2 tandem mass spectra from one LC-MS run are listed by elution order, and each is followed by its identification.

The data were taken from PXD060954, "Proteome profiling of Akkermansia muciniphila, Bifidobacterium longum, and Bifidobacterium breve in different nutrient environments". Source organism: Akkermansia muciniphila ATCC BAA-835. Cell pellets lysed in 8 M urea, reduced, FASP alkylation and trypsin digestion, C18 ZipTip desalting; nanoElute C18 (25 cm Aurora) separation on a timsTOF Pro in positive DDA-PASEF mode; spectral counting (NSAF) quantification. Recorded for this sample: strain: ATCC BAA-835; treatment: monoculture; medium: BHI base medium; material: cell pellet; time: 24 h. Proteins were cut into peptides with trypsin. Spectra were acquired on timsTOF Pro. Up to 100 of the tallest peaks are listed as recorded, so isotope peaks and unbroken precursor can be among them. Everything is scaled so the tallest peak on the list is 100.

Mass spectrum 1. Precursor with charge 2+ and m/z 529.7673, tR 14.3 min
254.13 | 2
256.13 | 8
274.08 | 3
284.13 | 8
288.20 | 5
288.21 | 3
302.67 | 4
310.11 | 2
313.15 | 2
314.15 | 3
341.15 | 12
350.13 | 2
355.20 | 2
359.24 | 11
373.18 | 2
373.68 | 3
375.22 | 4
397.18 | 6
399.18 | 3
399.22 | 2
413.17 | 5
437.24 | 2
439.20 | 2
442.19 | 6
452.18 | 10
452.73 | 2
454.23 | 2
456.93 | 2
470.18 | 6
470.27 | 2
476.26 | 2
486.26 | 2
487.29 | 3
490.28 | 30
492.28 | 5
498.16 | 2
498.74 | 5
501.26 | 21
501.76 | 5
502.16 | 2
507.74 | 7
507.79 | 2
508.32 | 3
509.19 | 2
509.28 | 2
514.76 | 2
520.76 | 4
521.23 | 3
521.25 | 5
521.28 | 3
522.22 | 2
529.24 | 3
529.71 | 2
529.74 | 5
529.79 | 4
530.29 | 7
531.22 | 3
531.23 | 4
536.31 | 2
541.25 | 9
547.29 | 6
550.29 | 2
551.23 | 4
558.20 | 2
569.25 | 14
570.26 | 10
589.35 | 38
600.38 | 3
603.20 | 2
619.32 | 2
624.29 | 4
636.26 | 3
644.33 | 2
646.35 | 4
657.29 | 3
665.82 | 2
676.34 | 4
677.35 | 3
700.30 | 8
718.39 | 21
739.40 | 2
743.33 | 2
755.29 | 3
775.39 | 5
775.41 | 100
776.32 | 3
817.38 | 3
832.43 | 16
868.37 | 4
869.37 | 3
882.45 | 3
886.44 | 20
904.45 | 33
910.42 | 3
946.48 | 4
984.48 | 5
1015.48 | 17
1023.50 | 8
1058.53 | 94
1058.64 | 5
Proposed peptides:
- GPEGEVMALR - 0.99
Calculated monoisotopic mass: 1057.5226 Da | Bonds covered: 8 of 9
Ion assignments:
775.41: y7
1058.53: prec
589.35: y5
904.45: y8
490.28: y4
501.26: y9++
718.39: y6
886.44: y8-H2O
569.25: b6
341.15: b4
359.24: y3
570.26: b6 isotope
452.18: b5-H2O
284.13: b3
256.13: a3
700.30: b7
470.18: b5
442.19: a5
984.48: y9-NH3
413.17: int. PEGE
521.25: prec-NH3++
501.76: y9++ isotope
520.76: prec-H2O++
288.21: y2
452.73: y8++
313.15: a4

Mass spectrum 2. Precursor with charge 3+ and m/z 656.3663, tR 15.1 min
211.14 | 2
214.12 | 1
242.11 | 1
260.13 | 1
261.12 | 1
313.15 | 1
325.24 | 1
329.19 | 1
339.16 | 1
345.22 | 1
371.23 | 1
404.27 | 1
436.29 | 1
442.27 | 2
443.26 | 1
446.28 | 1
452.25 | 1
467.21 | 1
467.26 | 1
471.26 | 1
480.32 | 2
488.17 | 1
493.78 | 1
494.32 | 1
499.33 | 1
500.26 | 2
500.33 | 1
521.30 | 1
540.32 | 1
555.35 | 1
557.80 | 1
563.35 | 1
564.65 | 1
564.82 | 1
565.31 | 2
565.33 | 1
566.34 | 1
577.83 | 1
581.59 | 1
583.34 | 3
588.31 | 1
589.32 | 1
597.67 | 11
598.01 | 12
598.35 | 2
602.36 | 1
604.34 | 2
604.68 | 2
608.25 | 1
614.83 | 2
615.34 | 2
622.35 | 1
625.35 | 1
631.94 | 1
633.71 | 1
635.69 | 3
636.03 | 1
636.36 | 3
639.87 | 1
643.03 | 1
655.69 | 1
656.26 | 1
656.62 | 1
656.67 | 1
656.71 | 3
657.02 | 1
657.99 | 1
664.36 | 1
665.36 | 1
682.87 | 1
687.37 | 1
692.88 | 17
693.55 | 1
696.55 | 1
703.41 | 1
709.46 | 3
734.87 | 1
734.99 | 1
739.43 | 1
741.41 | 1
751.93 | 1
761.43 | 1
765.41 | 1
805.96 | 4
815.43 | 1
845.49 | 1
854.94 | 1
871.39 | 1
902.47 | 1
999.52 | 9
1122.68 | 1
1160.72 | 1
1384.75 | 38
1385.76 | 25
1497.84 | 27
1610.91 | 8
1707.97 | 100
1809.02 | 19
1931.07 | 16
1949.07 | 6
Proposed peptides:
- GTTPIIGVTKPSQVQDAVR - 0.99
Calculated monoisotopic mass: 1966.0847 Da | Bonds covered: 13 of 18
Ion assignments:
1707.97: y16
1384.75: y13
1497.84: y14
1385.76: y13 isotope
1809.02: y17
692.88: y13++
999.52: y9
1610.91: y15
805.96: y15++
583.34: b6
500.26: y9++
614.83: y11++
480.32: int. PIIGV
211.14: int. PI
615.34: y11++ isotope
687.37: y6
664.36: y12++
588.31: y5
313.15: int. PSQ
565.33: b6-H2O
371.23: int. IGVT
242.11: b3-H2O
345.22: y3
622.35: b7-H2O
339.16: b4-H2O
260.13: b3
452.25: b5-H2O
739.43: b8
815.43: y7
845.49: y16-H2O++
902.47: y8